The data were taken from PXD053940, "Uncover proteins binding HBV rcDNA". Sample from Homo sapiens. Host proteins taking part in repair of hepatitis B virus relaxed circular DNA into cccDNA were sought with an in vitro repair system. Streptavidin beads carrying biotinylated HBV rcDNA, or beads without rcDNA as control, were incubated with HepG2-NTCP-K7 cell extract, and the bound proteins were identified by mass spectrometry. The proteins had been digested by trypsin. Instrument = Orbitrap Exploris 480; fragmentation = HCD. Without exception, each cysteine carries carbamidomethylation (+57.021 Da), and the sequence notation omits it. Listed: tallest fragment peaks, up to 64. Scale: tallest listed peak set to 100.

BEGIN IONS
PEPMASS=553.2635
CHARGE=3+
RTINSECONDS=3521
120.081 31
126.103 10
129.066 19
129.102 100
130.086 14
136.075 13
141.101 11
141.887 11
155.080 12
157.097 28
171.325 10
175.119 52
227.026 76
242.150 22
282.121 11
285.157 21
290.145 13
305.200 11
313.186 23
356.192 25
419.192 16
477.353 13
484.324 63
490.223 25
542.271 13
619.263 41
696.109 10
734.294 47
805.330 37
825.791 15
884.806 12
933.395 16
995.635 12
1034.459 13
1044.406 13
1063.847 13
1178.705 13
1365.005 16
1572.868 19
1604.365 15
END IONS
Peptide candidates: {"[Carbamyl]-IQALQQQADEAEDR": "likely"}
Assignments:
a1+: 129.102
y1+: 175.119
y6+: 734.294
y5+: 619.263
y7+: 805.330
b1+: 157.097
y4+: 490.223
b3+: 356.192
int. QAL: 313.186
int. LQ: 242.150
b2+: 285.157
y3+: 419.192
y8+: 933.395
y9-NH3+: 1044.406
y2+: 290.145